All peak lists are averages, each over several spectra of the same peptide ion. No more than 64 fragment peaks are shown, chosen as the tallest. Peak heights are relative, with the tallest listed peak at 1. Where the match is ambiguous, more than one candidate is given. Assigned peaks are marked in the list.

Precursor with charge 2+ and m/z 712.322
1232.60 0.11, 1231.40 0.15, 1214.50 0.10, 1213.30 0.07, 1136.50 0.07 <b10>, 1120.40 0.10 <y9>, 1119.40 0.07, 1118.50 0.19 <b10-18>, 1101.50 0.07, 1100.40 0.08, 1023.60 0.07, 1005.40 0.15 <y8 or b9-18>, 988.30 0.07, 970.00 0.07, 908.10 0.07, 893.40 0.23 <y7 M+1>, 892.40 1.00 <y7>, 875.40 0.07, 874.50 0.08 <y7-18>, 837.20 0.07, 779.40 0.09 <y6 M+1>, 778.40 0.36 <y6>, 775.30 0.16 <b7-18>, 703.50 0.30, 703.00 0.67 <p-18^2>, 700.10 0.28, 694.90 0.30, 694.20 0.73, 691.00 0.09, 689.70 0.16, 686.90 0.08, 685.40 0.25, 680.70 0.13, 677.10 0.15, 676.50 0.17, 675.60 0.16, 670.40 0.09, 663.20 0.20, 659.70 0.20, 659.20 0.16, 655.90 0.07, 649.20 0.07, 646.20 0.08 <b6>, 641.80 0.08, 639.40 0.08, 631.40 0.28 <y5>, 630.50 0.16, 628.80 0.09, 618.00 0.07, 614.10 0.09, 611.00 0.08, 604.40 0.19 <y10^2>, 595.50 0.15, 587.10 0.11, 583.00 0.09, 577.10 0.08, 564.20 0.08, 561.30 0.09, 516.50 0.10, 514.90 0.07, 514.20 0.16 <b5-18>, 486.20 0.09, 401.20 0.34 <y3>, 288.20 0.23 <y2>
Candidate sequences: {"ESSDLNM(ox)DDIIR": "confident"}
Formula: C56H94N16O25S
Bond coverage: 7 of 11
Protein: Protein app1 (app1, Q9P7E8)
Species: Schizosaccharomyces pombe
Order not fixed by the main ion series: E1-S2, D4-L5, I11-R12

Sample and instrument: Organism(s): Schizosaccharomyces pombe. Fragmentation = CID. Fragment tolerance: 0.5 m/z.